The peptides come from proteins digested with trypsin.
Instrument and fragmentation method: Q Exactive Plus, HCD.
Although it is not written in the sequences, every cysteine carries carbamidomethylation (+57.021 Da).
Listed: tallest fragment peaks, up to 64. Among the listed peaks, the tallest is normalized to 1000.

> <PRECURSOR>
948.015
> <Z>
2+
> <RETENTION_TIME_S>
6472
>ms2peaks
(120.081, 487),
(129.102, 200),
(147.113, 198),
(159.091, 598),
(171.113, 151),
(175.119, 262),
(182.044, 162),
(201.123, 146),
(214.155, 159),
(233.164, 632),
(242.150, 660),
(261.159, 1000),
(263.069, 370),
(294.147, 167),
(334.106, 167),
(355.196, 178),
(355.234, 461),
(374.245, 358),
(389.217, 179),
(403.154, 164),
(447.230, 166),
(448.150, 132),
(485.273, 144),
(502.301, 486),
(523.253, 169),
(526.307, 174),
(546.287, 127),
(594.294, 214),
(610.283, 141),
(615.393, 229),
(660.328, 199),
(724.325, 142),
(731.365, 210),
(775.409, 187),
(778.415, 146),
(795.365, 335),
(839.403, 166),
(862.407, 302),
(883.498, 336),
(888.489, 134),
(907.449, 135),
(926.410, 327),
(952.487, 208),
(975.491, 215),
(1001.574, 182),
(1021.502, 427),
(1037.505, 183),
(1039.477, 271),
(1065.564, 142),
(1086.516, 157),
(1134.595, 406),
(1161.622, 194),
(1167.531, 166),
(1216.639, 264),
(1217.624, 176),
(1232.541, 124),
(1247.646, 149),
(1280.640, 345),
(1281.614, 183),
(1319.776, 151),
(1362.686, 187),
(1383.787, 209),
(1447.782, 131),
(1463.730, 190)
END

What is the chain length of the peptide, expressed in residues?
Its length is 16 residues.

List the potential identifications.
FLIQILQLMANSTQM(ox)K, 0.99

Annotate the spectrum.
[(120.081, "F immonium"), (129.102, "y1-H2O"), (147.113, "y1"), (233.164, "a2"), (261.159, "b2"), (294.147, "y2"), (355.234, "LIQ internal"), (374.245, "b3"), (485.273, "b4-NH3"), (502.301, "b4"), (523.253, "y4"), (546.287, "y5-CH4SO"), (610.283, "y5"), (615.393, "b5"), (660.328, "y6-CH4SO"), (724.325, "y6"), (731.365, "y7-CH4SO"), (795.365, "y7"), (862.407, "y8-CH4SO"), (926.410, "y8"), (975.491, "y9-CH4SO"), (1039.477, "y9"), (1167.531, "y10"), (1216.639, "y11-CH4SO"), (1280.640, "y11")]

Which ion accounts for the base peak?
For m/z 261.159, the assignment is b2: the first 2 residues (FL), charge 1+.

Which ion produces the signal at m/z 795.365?
That's y7 at m/z 795.365, in other words the last 7 residues (ANSTQMK), charge 1+.

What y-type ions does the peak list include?
y1, y2, y4, y5, y6, y7, y8, y9, y10 and y11.

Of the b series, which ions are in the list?
b2, b3, b4 and b5.